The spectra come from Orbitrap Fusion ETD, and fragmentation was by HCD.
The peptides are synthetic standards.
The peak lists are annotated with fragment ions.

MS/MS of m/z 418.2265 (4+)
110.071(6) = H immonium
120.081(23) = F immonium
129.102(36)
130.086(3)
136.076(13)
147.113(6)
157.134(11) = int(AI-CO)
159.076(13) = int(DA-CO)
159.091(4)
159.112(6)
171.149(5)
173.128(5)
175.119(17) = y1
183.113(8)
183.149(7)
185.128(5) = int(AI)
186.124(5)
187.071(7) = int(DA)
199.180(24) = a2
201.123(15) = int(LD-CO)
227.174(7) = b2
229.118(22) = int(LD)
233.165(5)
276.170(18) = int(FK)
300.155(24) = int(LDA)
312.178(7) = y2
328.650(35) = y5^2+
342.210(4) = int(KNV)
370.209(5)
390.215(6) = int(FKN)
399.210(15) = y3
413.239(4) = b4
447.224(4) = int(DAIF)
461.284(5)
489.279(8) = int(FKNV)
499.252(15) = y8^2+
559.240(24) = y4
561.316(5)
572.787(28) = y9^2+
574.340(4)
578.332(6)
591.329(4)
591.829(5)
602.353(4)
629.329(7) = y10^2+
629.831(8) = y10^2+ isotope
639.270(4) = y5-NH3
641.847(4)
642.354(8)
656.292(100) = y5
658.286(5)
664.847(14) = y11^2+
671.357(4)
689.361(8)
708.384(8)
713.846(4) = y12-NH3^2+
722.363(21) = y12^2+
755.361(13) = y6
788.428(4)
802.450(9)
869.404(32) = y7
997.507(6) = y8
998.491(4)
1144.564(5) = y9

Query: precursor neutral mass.
1668.877 Da = 4 × (m/z − 1.00728).

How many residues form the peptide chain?
14 residues in total.

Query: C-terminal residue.
R, arginine.

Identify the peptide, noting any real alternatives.
* ILDAIFKNVPC(+57.02)SHR	0.99

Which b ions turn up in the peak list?
b2 and b4.